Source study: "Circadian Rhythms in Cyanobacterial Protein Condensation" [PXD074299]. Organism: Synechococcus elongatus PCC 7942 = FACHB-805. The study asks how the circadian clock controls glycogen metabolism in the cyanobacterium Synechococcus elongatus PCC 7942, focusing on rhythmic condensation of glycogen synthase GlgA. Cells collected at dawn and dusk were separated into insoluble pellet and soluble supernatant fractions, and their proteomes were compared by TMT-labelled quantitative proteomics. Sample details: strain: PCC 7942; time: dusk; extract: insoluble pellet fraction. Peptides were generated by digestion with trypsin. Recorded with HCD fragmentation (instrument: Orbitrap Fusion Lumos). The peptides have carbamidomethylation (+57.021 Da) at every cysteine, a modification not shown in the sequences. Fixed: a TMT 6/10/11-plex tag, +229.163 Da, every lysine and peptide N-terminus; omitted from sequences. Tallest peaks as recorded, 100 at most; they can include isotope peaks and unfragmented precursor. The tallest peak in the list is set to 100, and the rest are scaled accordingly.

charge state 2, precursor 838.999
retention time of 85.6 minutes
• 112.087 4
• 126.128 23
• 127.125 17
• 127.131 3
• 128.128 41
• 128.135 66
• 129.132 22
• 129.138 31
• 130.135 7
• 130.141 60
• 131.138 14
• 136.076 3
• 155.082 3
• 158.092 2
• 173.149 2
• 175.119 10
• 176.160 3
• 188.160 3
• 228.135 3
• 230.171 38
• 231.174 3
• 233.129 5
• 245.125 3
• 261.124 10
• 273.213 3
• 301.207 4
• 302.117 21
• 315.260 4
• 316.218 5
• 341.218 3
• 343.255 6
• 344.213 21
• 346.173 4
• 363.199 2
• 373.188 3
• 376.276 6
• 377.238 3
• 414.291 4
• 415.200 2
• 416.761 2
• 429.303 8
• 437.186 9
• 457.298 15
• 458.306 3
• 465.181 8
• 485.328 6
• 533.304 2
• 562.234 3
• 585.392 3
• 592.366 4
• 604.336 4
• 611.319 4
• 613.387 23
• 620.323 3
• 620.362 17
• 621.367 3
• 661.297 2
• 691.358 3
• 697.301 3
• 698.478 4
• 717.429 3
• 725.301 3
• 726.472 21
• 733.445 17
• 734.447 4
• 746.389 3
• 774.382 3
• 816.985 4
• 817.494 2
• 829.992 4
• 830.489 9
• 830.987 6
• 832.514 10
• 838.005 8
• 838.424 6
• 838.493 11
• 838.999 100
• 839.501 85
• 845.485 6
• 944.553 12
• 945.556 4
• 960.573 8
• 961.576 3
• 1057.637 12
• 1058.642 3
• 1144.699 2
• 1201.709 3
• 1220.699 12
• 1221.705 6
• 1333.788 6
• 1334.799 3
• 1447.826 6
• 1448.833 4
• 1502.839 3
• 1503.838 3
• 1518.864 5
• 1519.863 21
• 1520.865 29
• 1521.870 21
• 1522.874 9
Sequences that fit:
- NLYIVQLAGITSR [99%]
Modified residues: only the fixed ones
Elemental formula: C73[13C]4H130N19[15N]O21
Matched intensity: 70%
Bonds covered: 11 of 12
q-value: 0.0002
Protein's organism: Synechococcus elongatus
Order not fixed by the main ion series: T11-S12
Peak labels:
838.999,p++
839.501,p++ iso1
128.135,tag reporter
130.141,tag reporter
128.128,tag reporter
230.171,intact tag
129.138,tag reporter
126.128,tag reporter
129.132,tag reporter
344.213,b1
127.125,tag reporter
620.362,b3
733.445,b4
457.298,b2
131.138,tag reporter
1220.699,y11
944.553,y9
1057.637,y10
175.119,y1
832.514,b5
830.489,p-NH3++
429.303,a2
960.573,b6
130.135,tag reporter
845.485,y8
1333.788,y12
830.987,p-NH3++ iso1
1221.705,y11 iso1
316.218,a1
829.992,p-H2O++
945.556,y9 iso1
734.447,b4 iso1
346.173,y3-NH3
112.087,immonium R-NH3
604.336,y6
592.366,a3
1334.799,y12 iso1
1058.642,y10 iso1
231.174,intact tag iso1
127.131,tag reporter
136.076,immonium Y
621.367,b3 iso1
458.306,b2 iso1
717.429,y7
1201.709,b9
245.125,y2-NH3
961.576,b6 iso1
341.218,int IVQ
533.304,y5
363.199,y3
158.092,y1-NH3
1144.699,b8